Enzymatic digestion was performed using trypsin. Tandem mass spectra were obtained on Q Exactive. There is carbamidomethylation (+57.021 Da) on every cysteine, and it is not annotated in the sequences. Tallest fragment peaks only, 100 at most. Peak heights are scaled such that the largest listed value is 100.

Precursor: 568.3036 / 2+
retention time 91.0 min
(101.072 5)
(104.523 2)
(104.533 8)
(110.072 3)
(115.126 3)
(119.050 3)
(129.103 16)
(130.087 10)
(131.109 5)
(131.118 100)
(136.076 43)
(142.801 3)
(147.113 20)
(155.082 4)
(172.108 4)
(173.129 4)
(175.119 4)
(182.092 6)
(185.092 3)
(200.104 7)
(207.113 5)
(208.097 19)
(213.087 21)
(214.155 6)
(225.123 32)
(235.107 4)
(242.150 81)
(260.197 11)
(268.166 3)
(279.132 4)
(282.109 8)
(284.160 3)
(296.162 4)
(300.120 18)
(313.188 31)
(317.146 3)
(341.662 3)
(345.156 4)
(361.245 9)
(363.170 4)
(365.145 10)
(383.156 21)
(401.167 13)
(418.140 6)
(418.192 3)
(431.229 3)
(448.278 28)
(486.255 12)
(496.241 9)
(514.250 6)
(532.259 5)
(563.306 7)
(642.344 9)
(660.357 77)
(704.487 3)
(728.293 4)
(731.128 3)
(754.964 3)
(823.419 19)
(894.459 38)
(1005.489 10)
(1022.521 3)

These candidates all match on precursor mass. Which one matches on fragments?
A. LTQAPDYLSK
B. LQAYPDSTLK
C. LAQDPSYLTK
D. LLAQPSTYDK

B, LQAYPDSTLK. How many b and y ions match? 2 for A, 11 for B, 5 for C and 2 for D.

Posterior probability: 0.99
Ions assigned: immonium Q = 101.072; y1-18 = 129.103; y1-17 = 130.087; immonium Y = 136.076; y1 = 147.113; int(QA-28) = 172.108; int(PD-28) = 185.092; int(QA) = 200.104; int(AY-28) = 207.113; int(PD) = 213.087; a2 = 214.155; b2-17 = 225.123; int(AY) = 235.107; b2 = 242.150; y2 = 260.197; int(PDS-18) = 282.109; b3-17 = 296.162; int(PDS) = 300.120; b3 = 313.188; y3 = 361.245; int(PDST) = 401.167; y4 = 448.278; int(PDSTL) = 514.250; y5 = 563.306; y6-18 = 642.344; y6 = 660.357; y7 = 823.419; y8 = 894.459; y9-17 = 1005.489; y9 = 1022.521